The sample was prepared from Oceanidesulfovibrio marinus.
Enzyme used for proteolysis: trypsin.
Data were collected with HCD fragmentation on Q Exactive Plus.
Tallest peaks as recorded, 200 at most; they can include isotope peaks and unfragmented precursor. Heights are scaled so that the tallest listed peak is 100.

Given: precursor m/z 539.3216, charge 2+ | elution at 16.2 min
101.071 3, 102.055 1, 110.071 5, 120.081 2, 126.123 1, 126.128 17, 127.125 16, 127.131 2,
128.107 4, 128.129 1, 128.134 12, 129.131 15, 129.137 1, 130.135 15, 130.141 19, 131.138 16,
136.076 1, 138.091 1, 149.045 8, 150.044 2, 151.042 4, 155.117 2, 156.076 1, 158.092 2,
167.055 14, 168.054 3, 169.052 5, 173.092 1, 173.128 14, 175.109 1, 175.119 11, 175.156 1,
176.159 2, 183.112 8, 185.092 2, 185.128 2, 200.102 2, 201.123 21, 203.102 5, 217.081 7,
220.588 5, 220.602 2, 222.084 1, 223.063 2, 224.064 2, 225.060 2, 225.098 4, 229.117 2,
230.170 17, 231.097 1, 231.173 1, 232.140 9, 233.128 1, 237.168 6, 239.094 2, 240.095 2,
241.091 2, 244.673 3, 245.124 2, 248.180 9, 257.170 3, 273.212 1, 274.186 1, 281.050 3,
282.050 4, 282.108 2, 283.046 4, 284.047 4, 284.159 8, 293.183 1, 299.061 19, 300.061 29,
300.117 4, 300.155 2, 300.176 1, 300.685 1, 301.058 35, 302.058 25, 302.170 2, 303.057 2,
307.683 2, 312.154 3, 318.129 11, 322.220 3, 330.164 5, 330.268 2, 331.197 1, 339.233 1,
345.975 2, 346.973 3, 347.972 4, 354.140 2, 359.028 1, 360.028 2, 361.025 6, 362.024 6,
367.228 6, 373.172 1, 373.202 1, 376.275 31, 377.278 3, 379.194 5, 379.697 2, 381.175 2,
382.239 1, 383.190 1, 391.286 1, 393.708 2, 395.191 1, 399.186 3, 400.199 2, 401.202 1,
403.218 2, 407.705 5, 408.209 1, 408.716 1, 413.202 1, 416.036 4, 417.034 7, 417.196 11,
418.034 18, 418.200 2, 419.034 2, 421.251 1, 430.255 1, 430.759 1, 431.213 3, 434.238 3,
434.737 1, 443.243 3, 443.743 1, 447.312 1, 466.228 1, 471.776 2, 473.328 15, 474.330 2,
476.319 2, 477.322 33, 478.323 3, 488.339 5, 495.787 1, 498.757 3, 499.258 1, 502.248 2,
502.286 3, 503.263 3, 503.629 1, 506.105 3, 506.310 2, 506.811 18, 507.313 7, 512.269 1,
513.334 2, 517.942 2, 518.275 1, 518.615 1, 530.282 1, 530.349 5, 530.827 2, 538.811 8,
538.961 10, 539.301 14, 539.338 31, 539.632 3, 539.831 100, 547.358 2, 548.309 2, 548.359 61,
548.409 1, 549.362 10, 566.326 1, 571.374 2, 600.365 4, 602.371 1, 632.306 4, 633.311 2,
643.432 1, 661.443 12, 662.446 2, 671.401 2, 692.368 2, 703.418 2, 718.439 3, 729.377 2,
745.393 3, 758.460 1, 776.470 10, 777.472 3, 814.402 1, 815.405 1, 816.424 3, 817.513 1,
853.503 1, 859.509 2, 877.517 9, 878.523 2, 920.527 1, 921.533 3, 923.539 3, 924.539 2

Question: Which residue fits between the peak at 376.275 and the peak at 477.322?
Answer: The peaks are 101.047 apart, matching threonine (T) with residue mass 101.048.

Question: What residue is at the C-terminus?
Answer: Lysine, written K.

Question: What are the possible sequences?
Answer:
- VTTDIATK(tmt) [99%]

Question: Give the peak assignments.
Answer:
126.12	reporter ion
126.13	reporter ion
127.13	reporter ion
127.13	reporter ion
128.13	reporter ion
128.13	reporter ion
129.13	reporter ion
129.14	reporter ion
130.14	reporter ion
130.14	reporter ion
131.14	reporter ion
173.13	a2
183.11	b2-H2O
201.12	b2
230.17	intact tag
231.17	intact tag isotope
284.16	b3-H2O
300.12	internal-TTD-H2O
300.16	internal-DIA
302.17	b3
312.15	internal-TDI-H2O
318.13	internal-TTD
322.22	y4-H2O++
330.16	internal-TDI
376.28	y1
377.28	y1 isotope
399.19	b4-H2O
401.20	internal-TDIA
417.20	b4
418.20	b4 isotope
430.26	y6-H2O++
430.76	y6-H2O++ isotope
431.21	internal-TTDI
477.32	y2
478.32	y2 isotope
502.29	a5
512.27	b5-H2O
530.28	b5
530.35	y3-H2O
548.36	y3
549.36	y3 isotope
643.43	y4-H2O
661.44	y4
662.45	y4 isotope
758.46	y5-H2O
776.47	y5
777.47	y5 isotope
859.51	y6-H2O
877.52	y6
878.52	y6 isotope